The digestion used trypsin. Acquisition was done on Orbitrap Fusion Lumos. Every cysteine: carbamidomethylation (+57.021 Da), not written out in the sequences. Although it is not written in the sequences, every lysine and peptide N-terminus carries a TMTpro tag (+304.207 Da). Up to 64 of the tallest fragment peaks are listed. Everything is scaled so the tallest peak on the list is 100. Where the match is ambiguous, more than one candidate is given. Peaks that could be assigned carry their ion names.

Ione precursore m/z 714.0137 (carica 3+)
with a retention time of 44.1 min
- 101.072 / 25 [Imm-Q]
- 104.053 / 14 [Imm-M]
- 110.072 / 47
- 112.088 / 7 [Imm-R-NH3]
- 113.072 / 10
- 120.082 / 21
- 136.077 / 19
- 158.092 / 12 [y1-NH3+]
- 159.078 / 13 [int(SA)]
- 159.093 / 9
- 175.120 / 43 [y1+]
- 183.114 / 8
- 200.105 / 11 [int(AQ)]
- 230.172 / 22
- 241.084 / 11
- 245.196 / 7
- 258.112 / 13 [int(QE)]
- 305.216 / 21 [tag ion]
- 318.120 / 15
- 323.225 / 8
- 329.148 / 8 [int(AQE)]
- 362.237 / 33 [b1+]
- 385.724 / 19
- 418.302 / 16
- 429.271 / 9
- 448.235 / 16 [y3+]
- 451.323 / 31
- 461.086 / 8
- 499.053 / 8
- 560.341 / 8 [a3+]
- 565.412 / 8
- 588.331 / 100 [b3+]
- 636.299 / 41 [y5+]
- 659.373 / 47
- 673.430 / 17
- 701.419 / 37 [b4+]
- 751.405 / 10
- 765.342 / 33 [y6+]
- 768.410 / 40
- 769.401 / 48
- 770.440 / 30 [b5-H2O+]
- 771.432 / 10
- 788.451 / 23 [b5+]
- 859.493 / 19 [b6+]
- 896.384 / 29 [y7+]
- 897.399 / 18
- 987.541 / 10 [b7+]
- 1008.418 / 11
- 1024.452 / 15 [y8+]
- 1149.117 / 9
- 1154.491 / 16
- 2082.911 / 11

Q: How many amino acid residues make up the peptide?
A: The peptide is 16 residues long.

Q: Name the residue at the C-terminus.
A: R = arginine.

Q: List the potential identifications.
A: GPELSAQEQMEGMLCR
Assignment confidence: 99%